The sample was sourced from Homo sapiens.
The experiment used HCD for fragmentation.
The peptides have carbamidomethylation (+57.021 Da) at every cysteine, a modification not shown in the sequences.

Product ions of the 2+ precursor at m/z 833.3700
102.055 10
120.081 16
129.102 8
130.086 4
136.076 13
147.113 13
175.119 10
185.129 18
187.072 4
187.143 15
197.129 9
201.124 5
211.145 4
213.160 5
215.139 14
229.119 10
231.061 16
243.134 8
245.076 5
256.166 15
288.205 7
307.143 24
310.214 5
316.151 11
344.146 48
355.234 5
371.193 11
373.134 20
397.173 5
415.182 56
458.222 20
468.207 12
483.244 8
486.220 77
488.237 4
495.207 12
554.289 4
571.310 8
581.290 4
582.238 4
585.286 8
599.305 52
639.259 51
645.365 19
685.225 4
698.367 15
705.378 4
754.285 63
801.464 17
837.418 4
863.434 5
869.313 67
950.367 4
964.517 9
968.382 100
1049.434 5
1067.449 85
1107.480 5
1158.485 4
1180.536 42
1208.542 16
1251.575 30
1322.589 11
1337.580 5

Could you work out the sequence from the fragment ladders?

The precursor at m/z 833.3700, charge 2+, has a neutral mass of 1664.725 Da.

The y series goes from the C-terminus, and its starting value is water plus a proton (19.018):
y1 147.113: +128.095 = K
y2 307.143: +160.030 = C(+57.02)
y4 495.207: +188.064 = a gap (could be G + M, or S + T, in either order)
y5 582.238: +87.031 = S
y6 639.259: +57.021 = G
y7 754.285: +115.026 = a gap consistent with D
y8 869.313: +115.028 = D
y9 968.382: +99.069 = V
y10 1067.449: +99.067 = V
y11 1180.536: +113.087 = L/I
y12 1251.575: +71.039 = A
From the final y ion to the whole peptide (MH+): 414.16 = a gap, left open

From a start of one proton (1.007), the b ions read from the N-terminal end:
b2 231.061: +230.054 = a gap consistent with D + D
b3 344.146: +113.085 = L/I
b4 415.182: +71.036 = A
b5 486.220: +71.038 = A
b6 599.305: +113.085 = L/I
b7 698.367: +99.062 = V

The steps fix [230.054 Da]LAALVVD[115.026 Da]GS[188.064 Da]CK, where a mass stands for residues that they leave open. I and L are not distinguished.

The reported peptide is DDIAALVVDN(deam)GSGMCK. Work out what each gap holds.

230.054 = DD (calculated 230.054)
115.026 = N(deam) (calculated 115.027)
188.064 = GM (calculated 188.062)
The whole peptide comes to 1664.739 Da, against 1664.725 measured.

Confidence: probable, 90%
Fragment assignments:
- 147.113: y1
- 307.143: y2
- 495.207: y4
- 582.238: y5
- 639.259: y6
- 754.285: y7
- 869.313: y8
- 968.382: y9
- 1067.449: y10
- 1180.536: y11
- 1251.575: y12
- 231.061: b2
- 344.146: b3
- 415.182: b4
- 486.220: b5
- 599.305: b6
- 698.367: b7
- 129.102: y1-H2O
- 130.086: y1-NH3
- 950.367: y9-H2O
- 1049.434: y10-H2O
- 397.173: b4-H2O
- 468.207: b5-H2O
- 581.290: b6-H2O
- 316.151: a3
- 458.222: a5
- 571.310: a6
- 185.129: internal-IA
- 201.124: internal-DI-CO
- 213.160: internal-LV
- 229.119: internal-DI
- 256.166: internal-IAA
- 355.234: internal-AALV
- 371.193: internal-DIAA